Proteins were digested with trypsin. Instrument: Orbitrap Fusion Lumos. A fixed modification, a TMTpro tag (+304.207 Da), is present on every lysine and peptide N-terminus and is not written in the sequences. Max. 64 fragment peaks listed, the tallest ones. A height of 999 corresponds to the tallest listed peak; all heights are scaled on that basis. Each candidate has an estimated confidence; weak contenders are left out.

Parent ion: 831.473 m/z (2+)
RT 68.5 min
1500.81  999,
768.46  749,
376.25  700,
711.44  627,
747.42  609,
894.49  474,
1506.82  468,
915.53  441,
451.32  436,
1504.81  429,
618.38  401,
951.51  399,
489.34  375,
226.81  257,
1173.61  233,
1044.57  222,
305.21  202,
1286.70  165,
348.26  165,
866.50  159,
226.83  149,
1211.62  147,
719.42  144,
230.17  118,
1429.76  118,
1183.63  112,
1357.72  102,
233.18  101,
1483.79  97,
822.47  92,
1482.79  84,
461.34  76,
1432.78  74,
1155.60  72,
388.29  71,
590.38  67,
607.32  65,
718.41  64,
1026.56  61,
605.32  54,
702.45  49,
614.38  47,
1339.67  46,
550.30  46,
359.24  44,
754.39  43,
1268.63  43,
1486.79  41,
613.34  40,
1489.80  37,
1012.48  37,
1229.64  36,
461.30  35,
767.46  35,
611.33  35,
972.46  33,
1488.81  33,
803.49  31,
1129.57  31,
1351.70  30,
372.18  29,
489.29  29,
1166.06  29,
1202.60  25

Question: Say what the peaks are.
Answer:
whole tag 305.21
a1 348.26
IEE internal 372.18
b1 376.25
y1 451.32
a2 461.34
b2 489.34
a3 590.38
y2 614.38
b3 618.38
y3 711.44
a4 719.42
b4 747.42
y4 768.46
precursor-H2O++ 822.47
a5 866.50
b5 894.49
y5 915.53
b6 951.51
y6-H2O 1026.56
y6 1044.57
y7-H2O 1155.60
y7 1173.61
a8 1183.63
b8 1211.62
y8 1286.70

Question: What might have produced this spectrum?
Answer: AIEEFGPYK, confident

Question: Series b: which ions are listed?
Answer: b1, b2, b3, b4, b5, b6 and b8.

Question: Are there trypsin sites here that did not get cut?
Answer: No, none.